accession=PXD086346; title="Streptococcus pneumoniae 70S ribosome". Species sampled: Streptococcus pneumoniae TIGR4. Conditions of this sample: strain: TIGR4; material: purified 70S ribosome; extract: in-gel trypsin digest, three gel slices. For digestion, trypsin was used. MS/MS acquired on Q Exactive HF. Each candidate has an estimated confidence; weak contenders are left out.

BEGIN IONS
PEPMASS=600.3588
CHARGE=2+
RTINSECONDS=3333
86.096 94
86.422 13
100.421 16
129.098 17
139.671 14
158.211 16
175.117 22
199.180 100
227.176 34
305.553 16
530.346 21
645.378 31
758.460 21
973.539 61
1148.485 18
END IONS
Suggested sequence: LLSGALDNLKR
Confidence in the match: firm, 99%
Other candidates: none
Modified residues: none
Error: -0.3 ppm
Share of listed intensity explained: 78%
Bonds covered: 5 of 10
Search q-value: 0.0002
From protein: 6,7-dimethyl-8-ribityllumazine synthase (ribH, P66040)
Residues: 30-40
Residues the ladder does not order: S3-A5, N8-K10
Peak identities:
  175.117 y1+
  530.346 y4+
  645.378 y5+
  758.460 y6+
  973.539 y9+
  227.176 b2+
  199.180 a2+
  86.096 L/I immonium